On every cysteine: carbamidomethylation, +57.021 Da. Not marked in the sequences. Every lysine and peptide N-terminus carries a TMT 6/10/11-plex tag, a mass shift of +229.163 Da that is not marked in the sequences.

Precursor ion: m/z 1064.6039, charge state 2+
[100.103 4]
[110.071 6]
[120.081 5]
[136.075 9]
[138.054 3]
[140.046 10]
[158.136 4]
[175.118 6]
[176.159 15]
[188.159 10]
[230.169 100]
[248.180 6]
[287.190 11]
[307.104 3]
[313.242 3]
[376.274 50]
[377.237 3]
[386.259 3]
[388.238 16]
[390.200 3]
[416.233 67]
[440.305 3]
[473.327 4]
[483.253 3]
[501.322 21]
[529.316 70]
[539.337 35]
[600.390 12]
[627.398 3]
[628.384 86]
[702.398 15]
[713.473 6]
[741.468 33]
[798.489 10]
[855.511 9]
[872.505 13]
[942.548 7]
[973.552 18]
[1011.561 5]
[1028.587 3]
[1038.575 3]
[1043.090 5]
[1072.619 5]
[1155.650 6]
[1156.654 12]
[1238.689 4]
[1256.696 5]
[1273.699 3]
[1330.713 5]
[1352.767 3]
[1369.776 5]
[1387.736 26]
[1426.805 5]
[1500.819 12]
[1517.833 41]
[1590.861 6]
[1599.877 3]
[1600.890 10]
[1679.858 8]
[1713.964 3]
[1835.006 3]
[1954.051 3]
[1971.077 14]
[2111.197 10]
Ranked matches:
  GEIVIGGSNVTLGYYK: confident, 99%
Modified residues: only the fixed ones | Bond coverage: 15 of 15 | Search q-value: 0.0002 | Source protein: long-chain-fatty-acid--CoA ligase (NEMVEDRAFT_v1g195566, A7T2D4) | Protein's organism: Nematostella vectensis | Neutral mass: 2127.193 Da
Annotation:
[100.103 4] ?
[110.071 6] ?
[120.081 5] ?
[136.075 9] Imm-Y
[138.054 3] ?
[140.046 10] ?
[158.136 4] ?
[175.118 6] ?
[176.159 15] ?
[188.159 10] ?
[230.169 100] whole tag
[248.180 6] ?
[287.190 11] b1
[307.104 3] ?
[313.242 3] ?
[376.274 50] y1
[377.237 3] ?
[386.259 3] ?
[388.238 16] a2
[390.200 3] ?
[416.233 67] b2
[440.305 3] ?
[473.327 4] ?
[483.253 3] ?
[501.322 21] a3
[529.316 70] b3
[539.337 35] y2
[600.390 12] a4
[627.398 3] ?
[628.384 86] b4
[702.398 15] y3
[713.473 6] a5
[741.468 33] b5
[798.489 10] b6
[855.511 9] b7
[872.505 13] y5
[942.548 7] b8
[973.552 18] y6
[1011.561 5] ?
[1028.587 3] ?
[1038.575 3] b9-18
[1043.090 5] ?
[1072.619 5] y7
[1155.650 6] b10
[1156.654 12] ?
[1238.689 4] b11-18
[1256.696 5] b11
[1273.699 3] y9
[1330.713 5] y10
[1352.767 3] b12-17
[1369.776 5] b12
[1387.736 26] y11
[1426.805 5] b13
[1500.819 12] y12
[1517.833 41] ?
[1590.861 6] ?
[1599.877 3] y13
[1600.890 10] ?
[1679.858 8] ?
[1713.964 3] ?
[1835.006 3] ?
[1954.051 3] ?
[1971.077 14] ?
[2111.197 10] ?

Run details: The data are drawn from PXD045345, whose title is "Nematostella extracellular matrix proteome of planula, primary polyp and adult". This one is from Nematostella vectensis. Sample details: material: decellularized mesoglea (extracellular matrix). Proteolytic enzyme: trypsin. Instrument: Q Exactive.